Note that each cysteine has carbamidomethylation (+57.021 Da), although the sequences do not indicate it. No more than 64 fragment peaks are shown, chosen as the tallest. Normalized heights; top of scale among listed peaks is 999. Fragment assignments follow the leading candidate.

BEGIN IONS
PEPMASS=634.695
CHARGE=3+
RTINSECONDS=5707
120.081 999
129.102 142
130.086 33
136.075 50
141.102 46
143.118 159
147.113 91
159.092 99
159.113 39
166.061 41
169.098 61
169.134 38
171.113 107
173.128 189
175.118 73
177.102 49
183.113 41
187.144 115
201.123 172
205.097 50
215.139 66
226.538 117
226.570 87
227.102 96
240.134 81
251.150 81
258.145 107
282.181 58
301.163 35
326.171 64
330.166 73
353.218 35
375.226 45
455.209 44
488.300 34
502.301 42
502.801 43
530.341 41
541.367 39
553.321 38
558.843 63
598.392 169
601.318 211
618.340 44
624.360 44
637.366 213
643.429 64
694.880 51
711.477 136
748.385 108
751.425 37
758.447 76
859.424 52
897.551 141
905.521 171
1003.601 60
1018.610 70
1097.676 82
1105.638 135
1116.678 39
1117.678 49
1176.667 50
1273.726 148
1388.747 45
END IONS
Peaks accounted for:
120.081	F immonium
141.102	int(PA-CO)
169.098	int(PA)
173.128	a2
175.118	y1
183.113	b2-H2O
187.144	int(TL-CO)
201.123	b2
215.139	int(TL)
282.181	b3-H2O
326.171	int(LDP)
330.166	int(TLD)
530.341	y4
553.321	y9(2+)
637.366	y11(2+)
643.429	y5
694.880	y12(2+)
751.425	y13(2+)
758.447	y6
905.521	y7
1018.610	y8
1105.638	y9
1176.667	y10
1273.726	y11
1388.747	y12
Suggested sequence: LSVTLDPASLFDIQVKR
Estimated probability: 0.99
PTMs: none
Molecular formula: C86H144N22O26
Calculated mass: 1901.0622 Da
Bond coverage: 12 of 16
Protein: Alpha-1,4 glucan phosphorylase (Ferpe_1806, H9UEB6)
Position in protein: 542-558
Species: Fervidobacterium pennivorans
Order taken from the database: L1-S2, V3-T4, Q14-K16

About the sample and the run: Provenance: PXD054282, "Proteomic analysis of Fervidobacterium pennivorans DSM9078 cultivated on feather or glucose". In terms of species, the sample is from Fervidobacterium pennivorans DSM 9078. Sample details: strain: DSM 9078; genome: CP003260. enzyme=trypsin. Acquisition was done on Orbitrap Exploris 480.